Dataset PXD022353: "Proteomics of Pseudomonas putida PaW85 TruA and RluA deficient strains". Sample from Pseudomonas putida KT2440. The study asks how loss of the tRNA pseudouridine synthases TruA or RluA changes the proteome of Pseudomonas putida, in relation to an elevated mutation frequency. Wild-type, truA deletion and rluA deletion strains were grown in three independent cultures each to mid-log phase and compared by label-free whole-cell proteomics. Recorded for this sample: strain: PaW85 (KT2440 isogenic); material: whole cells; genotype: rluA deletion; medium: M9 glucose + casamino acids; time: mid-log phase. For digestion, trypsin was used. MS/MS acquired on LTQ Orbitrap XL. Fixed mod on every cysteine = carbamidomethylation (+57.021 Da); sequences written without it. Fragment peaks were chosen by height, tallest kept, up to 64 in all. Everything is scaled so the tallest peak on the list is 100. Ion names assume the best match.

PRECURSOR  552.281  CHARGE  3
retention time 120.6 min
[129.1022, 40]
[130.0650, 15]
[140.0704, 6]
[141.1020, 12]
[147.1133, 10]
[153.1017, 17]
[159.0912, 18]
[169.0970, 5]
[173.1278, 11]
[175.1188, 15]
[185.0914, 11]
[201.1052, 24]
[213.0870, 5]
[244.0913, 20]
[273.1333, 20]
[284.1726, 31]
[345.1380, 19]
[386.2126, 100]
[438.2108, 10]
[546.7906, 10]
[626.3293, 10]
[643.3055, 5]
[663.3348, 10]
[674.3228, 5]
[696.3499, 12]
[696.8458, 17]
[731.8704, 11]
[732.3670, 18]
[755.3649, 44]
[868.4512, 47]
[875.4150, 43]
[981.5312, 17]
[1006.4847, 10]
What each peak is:
- 868.4512: y7
- 755.3649: y6
- 129.1022: y1-H2O
- 284.1726: y2
- 345.1380: int TDQ
- 981.5312: y8
- 663.3348: y11++
- 626.3293: y5
- 147.1133: y1
- 546.7906: y9-NH3++
- 213.0870: b2-H2O
Shortlist: {"ETVTDQLLEDQVHK": 0.99}
Molecular formula: C70H115N19O27; Matched intensity: 38%; Residues whose order the peaks leave open: E1-V3, T4-Q6, D10-V12